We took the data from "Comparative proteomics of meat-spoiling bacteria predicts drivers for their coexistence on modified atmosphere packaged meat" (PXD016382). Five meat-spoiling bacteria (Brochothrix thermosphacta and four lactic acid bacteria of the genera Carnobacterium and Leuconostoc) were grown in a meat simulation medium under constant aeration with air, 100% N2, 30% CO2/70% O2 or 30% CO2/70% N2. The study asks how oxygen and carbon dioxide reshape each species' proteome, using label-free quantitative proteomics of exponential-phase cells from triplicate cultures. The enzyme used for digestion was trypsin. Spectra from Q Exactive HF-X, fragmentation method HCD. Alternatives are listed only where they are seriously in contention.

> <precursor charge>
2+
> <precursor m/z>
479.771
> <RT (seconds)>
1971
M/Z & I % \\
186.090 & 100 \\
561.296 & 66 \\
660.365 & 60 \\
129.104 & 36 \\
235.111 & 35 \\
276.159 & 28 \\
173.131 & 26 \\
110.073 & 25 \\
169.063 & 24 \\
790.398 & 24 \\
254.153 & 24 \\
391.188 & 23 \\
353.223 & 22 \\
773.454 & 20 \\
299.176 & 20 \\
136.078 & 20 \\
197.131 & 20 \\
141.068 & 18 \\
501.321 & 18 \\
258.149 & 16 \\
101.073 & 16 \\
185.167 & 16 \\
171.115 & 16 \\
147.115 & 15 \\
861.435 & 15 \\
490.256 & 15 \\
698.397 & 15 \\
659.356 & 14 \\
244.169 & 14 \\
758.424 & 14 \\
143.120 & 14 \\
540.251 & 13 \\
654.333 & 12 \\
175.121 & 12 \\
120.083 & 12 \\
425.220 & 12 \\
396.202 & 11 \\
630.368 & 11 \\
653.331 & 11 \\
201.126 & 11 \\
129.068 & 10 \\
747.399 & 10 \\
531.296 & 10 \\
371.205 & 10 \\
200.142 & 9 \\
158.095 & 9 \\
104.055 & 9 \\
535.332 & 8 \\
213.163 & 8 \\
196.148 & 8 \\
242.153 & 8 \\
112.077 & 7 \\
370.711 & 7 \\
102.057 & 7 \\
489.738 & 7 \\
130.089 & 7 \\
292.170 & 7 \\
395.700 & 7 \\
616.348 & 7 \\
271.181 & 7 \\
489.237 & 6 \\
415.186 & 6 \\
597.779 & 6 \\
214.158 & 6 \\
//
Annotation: 186.090 b2; 561.296 y5; 660.365 y6; 129.104 y1-H2O; 276.159 y2; 169.063 b2-NH3; 391.188 y3; 773.454 y7; 299.176 b3; 258.149 y2-H2O; 147.115 y1; 490.256 y4; 158.095 a2; 102.057 imm. E; 130.089 y1-NH3; 271.181 a3; 415.186 AVDE internal
Peptide candidates:
1) ANIVAVDEK (prob. 0.99)
Modified residues: none | Elemental formula: C41H71N11O15 | Calculated monoisotopic mass: 957.5131 Da | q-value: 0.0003 | Protein: 3-dehydroquinate synthase (aroB, A0A1D2LLQ3) | Measured neutral mass: 957.527 Da | Order not fixed by the main ion series: A1-N2